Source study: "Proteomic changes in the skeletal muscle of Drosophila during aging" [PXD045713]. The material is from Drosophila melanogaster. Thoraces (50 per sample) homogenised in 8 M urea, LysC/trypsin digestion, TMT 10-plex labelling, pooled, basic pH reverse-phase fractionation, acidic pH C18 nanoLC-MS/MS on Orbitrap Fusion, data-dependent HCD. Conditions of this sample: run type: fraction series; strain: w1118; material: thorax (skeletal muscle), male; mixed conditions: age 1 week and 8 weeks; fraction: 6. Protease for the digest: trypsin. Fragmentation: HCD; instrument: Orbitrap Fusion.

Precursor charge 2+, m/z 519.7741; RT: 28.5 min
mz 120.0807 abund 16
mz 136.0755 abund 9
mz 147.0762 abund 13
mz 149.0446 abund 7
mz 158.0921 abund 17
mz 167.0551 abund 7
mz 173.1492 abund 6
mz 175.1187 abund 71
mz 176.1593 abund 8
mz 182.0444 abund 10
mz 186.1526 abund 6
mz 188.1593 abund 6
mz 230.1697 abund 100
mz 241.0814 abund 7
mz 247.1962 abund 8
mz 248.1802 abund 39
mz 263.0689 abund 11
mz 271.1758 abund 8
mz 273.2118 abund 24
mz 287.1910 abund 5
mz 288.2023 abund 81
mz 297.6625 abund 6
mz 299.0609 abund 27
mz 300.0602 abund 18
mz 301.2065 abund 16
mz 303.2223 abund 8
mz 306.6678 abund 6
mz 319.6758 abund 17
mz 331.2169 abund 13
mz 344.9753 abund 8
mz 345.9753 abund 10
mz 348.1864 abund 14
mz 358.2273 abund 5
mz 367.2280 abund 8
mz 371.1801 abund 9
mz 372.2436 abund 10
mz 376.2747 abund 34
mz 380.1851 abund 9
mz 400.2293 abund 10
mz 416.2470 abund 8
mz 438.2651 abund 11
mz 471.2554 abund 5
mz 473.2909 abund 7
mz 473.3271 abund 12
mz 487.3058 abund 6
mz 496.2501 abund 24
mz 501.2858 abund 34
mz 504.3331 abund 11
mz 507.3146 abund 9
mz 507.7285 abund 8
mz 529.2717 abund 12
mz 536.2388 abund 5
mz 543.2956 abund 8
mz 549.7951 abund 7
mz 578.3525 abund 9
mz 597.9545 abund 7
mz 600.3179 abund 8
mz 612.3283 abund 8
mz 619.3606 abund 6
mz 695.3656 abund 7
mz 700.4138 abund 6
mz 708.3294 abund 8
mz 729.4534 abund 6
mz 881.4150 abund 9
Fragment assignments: [(136.0755, "Imm-Y"), (158.0921, "y1-NH3"), (175.1187, "y1"), (230.1697, "whole tag"), (303.2223, "a1"), (331.2169, "b1"), (496.2501, "y4"), (543.2956, "b3"), (600.3179, "b4"), (708.3294, "y6")]
Candidate: [TMT6plex]-TPDGYTR, 0.80 / another sequence or form, 0.20
Precursor neutral mass: 1037.534 Da